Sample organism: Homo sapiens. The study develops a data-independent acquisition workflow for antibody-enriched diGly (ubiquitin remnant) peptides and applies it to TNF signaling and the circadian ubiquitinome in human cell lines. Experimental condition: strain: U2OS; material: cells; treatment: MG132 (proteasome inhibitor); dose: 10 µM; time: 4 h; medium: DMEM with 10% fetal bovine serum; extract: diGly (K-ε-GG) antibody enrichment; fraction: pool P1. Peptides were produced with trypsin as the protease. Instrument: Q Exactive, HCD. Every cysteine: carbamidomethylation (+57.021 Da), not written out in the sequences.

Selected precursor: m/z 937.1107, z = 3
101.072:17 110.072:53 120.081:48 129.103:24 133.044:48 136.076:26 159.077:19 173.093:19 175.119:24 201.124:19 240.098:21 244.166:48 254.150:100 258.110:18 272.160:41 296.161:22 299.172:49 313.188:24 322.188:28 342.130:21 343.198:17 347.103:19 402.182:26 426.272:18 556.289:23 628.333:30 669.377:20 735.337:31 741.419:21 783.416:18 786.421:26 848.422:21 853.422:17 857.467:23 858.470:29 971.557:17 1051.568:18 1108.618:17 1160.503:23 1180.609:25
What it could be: unassigned